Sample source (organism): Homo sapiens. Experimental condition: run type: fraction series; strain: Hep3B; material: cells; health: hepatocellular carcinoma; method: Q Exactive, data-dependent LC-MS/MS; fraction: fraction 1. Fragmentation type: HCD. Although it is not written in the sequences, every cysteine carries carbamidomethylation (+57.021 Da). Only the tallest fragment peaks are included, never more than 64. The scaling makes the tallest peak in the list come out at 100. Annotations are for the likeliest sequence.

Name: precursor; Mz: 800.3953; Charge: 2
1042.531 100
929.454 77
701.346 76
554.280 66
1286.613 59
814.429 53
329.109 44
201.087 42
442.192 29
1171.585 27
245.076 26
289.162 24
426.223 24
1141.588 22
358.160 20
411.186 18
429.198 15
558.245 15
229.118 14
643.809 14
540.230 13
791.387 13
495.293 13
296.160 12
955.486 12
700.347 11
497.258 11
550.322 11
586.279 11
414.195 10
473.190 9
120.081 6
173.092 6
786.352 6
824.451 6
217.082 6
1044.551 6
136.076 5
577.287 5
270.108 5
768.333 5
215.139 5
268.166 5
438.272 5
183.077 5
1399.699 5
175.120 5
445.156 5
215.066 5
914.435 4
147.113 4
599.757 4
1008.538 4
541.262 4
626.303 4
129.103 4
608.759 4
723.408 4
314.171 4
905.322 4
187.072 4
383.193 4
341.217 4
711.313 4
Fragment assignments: {"immonium F": 120.081, "a2": 173.092, "y1": 175.120, "b2-H2O": 183.077, "b2": 201.087, "int(DE-CO)": 217.082, "int(ID)": 229.118, "int(DE)": 245.076, "y3": 289.162, "b3-H2O": 296.160, "b3": 314.171, "int(IDE)": 358.160, "b4-H2O": 411.186, "y4": 426.223, "b4": 429.198, "int(DELD)": 473.190, "y5": 497.258, "b5-H2O": 540.230, "y6": 554.280, "b5": 558.245, "y11-H2O^2": 577.287, "y12^2": 643.809, "y13^2": 700.347, "y7": 701.346, "b7-H2O": 768.333, "b7": 786.352, "p-H2O^2": 791.387, "y8": 814.429, "y9": 929.454, "y11": 1171.585, "y12": 1286.613, "y13": 1399.699}
Proposed sequence: EAIDELDLFGAHGGR - 99%
Precursor mass error: +4.5 ppm | Share of listed intensity explained: 66% | Cleavages seen: 12 of 14 | Protein: Phosphorylase b kinase regulatory subunit alpha, liver isoform (PHKA2, P46019) | Organism: Homo sapiens